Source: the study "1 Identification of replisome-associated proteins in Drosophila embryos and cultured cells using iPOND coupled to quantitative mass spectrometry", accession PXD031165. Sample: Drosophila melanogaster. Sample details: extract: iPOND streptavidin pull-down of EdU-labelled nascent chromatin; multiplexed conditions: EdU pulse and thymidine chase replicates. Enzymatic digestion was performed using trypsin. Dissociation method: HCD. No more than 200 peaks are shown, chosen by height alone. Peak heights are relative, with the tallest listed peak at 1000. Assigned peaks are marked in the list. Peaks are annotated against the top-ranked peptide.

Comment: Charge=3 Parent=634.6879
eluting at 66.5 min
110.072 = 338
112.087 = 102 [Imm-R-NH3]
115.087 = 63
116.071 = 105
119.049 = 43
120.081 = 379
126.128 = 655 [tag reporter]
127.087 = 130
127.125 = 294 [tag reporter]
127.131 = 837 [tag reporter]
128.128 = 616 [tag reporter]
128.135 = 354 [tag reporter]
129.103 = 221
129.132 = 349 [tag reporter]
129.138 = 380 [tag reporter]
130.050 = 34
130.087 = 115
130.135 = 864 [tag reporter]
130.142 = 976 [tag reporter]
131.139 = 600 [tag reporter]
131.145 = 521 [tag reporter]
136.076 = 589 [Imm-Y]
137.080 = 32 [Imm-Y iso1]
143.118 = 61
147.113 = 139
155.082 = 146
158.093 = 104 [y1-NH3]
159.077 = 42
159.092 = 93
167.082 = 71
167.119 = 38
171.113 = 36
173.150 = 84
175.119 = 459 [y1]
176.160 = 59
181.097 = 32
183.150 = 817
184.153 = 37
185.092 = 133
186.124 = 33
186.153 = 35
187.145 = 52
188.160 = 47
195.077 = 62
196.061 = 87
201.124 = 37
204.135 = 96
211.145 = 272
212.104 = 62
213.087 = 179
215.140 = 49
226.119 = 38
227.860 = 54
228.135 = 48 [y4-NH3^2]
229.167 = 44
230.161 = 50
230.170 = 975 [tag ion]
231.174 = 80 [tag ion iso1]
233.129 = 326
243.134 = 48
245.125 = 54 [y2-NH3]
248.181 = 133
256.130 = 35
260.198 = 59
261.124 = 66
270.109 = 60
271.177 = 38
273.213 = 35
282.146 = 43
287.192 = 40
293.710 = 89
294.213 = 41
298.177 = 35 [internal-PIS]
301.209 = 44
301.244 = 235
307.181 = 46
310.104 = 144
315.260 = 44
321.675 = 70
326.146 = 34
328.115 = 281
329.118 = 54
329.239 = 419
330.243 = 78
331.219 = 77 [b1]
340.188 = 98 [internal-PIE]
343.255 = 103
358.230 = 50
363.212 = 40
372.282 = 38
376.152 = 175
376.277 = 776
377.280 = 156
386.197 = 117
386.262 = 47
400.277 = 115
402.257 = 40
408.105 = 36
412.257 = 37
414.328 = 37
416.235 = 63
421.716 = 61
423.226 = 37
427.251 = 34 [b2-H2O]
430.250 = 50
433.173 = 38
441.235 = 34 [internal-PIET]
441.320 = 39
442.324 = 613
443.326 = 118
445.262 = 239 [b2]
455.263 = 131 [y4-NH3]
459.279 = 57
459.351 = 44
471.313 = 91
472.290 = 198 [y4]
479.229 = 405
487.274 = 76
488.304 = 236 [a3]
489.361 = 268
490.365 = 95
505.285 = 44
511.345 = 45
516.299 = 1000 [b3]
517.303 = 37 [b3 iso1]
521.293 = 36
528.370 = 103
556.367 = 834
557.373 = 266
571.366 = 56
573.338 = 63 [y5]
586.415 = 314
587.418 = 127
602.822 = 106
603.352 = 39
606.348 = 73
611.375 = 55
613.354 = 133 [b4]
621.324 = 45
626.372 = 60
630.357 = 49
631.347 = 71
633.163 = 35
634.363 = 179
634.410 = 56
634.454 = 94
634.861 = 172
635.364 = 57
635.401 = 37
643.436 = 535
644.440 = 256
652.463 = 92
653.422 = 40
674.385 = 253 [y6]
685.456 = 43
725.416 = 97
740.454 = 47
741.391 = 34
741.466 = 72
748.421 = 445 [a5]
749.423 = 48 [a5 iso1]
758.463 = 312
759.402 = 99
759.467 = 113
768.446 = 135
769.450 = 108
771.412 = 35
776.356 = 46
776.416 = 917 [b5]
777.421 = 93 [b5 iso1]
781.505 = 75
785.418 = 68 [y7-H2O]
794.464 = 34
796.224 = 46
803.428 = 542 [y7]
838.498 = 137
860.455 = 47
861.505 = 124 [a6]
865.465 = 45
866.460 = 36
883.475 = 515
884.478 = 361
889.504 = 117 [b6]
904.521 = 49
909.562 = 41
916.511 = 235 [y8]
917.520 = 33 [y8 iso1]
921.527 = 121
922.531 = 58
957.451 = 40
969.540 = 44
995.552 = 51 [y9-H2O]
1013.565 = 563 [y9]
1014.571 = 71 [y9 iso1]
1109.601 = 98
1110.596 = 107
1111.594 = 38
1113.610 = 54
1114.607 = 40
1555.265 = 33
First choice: (tmt)-TNAPYIPIETTPISR
ID confidence: 0.99
Alternatives: none
Chemical formula: C83[13C]4H141N20[15N]O26 | Calculated monoisotopic mass: 1901.0461 Da | Precursor error: -2.2 ppm | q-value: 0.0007 | Taxon: Drosophila melanogaster